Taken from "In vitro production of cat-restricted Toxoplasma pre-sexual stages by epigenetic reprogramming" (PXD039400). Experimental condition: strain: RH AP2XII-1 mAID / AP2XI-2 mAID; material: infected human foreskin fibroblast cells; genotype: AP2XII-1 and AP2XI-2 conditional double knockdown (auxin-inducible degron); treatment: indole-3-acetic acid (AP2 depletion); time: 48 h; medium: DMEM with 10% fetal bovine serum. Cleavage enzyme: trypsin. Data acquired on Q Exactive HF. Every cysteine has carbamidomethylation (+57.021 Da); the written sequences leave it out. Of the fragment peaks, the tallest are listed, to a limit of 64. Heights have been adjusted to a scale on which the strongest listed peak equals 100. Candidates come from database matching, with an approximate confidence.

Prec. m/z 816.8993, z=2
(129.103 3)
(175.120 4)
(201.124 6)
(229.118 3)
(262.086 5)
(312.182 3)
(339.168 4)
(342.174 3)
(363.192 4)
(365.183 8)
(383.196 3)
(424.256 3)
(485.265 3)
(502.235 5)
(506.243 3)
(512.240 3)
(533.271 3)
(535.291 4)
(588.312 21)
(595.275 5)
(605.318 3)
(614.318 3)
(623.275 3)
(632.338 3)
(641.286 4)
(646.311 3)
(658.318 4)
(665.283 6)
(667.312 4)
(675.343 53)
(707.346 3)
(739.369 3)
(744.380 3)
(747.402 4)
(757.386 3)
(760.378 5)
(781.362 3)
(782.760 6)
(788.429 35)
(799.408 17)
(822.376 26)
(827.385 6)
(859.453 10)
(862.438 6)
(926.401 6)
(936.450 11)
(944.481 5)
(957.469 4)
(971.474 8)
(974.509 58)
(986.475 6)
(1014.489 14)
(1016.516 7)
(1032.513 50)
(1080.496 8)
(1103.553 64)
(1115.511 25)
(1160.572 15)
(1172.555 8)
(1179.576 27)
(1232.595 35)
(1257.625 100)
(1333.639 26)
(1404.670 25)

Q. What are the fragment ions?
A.
* 175.12 = y1+
* 201.12 = a2+
* 229.12 = b2+
* 383.20 = b4-H2O+
* 512.24 = b5-H2O+
* 588.31 = y5+
* 641.29 = b6-H2O+
* 658.32 = y6-NH3+
* 675.34 = y6+
* 788.43 = y7+
* 974.51 = y8+
* 1103.55 = y9+
* 1232.60 = y10+
* 1333.64 = y11+
* 1404.67 = y12+

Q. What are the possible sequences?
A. EVATEEWISPQSTR
ID confidence: 99%